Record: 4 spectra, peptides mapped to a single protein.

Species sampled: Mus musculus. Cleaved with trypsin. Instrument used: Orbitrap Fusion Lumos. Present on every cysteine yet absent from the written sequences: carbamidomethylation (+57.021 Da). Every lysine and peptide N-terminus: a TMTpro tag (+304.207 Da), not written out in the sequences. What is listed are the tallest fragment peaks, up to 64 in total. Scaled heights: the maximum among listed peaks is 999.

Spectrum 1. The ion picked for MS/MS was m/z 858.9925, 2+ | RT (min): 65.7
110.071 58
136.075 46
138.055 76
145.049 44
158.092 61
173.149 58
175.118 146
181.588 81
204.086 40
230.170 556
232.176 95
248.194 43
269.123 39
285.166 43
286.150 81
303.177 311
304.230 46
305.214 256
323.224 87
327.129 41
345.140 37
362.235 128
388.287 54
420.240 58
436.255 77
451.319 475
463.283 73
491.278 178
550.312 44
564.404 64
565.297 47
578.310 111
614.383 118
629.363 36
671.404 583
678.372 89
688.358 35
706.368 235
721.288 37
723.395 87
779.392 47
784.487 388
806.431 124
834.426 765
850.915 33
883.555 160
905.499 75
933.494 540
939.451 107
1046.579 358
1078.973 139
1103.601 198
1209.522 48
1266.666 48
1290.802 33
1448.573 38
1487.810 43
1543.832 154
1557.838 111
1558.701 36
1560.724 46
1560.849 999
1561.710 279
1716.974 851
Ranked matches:
- GESQQVLGYK (confidence 99%)
Peak annotations:
mz,ion
136.075,Imm-Y
305.214,cleaved tag
327.129,internal-ESQ-H2O
345.140,internal-ESQ
362.235,b1
451.319,y1
463.283,a2
491.278,b2
550.312,a3
578.310,b3
614.383,y2
671.404,y3
678.372,y9++
688.358,b4-H2O
706.368,b4
784.487,y4
806.431,a5
834.426,b5
883.555,y5
905.499,a6
933.494,b6
1046.579,b7
1103.601,b8
1266.666,b9
1716.974,precursor

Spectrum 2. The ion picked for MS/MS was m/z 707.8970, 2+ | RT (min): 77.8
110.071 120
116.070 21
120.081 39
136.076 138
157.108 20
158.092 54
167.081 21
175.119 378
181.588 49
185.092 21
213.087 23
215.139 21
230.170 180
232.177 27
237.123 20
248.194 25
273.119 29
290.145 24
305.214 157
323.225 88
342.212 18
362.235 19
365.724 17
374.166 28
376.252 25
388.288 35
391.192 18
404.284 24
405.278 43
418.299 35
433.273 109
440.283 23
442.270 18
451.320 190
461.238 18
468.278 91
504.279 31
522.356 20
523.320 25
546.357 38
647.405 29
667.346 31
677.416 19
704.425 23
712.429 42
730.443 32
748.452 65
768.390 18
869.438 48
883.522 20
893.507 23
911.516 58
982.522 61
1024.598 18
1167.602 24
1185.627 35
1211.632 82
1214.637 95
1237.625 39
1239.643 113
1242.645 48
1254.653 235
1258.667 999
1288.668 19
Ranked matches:
- QLTTYLTDR (confidence 99%)
Peak annotations:
mz,ion
136.076,Imm-Y
157.108,y1-H2O
158.092,y1-NH3
175.119,y1
273.119,y2-NH3
290.145,y2
305.214,cleaved tag
374.166,y3-NH3
391.192,y3
405.278,a1
433.273,b1
504.279,y4
546.357,b2
647.405,b3
667.346,y5
730.443,b4-H2O
748.452,b4
768.390,y6
869.438,y7
883.522,a5
893.507,b5-H2O
911.516,b5
982.522,y8
1024.598,b6

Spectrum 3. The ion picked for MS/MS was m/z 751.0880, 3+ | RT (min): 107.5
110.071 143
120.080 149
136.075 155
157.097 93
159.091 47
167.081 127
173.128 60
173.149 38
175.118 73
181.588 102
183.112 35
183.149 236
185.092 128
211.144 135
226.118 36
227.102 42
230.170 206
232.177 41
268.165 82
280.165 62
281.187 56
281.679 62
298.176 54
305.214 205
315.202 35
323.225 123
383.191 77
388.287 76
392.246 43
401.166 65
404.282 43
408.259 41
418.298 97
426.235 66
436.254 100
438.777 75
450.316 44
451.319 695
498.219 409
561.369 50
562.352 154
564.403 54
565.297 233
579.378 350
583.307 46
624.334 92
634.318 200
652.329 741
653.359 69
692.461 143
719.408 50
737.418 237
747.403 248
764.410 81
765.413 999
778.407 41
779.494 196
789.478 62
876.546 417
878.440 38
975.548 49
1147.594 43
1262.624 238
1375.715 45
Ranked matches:
- MESLPLGDDLPSLQK (confidence 99%)
Peak annotations:
mz,ion
157.097,internal-PS-CO
167.081,internal-PS-H2O
183.149,internal-LP-CO
185.092,internal-PS
211.144,internal-LP
268.165,internal-PLG
280.165,internal-SLP-H2O
281.679,y2-NH3++
298.176,internal-SLP
305.214,cleaved tag
383.191,internal-PLGD
401.166,internal-LGDD
408.259,a1
426.235,internal-PSLQ
436.254,b1
438.777,y5++
451.319,y1
498.219,internal-PLGDD
561.369,y2-H2O
562.352,y2-NH3
565.297,b2
579.378,y2
624.334,a3
634.318,b3-H2O
652.329,b3
692.461,y3
737.418,a4
747.403,b4-H2O
765.413,b4
779.494,y4
876.546,y5
975.548,b6
1147.594,b8
1262.624,b9
1375.715,b10

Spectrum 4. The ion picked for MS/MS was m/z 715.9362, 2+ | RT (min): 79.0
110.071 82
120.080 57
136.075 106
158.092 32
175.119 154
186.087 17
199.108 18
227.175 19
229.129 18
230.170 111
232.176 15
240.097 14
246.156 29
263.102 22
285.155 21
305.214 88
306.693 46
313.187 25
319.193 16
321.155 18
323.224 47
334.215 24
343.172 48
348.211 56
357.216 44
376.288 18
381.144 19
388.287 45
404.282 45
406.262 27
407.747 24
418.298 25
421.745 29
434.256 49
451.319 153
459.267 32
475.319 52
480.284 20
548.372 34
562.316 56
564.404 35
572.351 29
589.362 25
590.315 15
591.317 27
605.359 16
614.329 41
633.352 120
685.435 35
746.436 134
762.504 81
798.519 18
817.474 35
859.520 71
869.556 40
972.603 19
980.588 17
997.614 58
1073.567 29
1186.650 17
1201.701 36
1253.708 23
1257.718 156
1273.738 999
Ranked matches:
- EQAIILVNAR (confidence 99%)
Peak annotations:
mz,ion
158.092,y1-NH3
175.119,y1
229.129,y2-NH3
246.156,y2
285.155,internal-VNA
305.214,cleaved tag
313.187,internal-QAI
343.172,y3-NH3
406.262,a1
434.256,b1
459.267,y4
562.316,b2
572.351,y5
605.359,a3
633.352,b3
685.435,y6
746.436,b4
798.519,y7
859.520,b5
869.556,y8
972.603,b6
980.588,y9-NH3
997.614,y9

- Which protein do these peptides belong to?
  Utrophin (Utrn, E9Q6R7).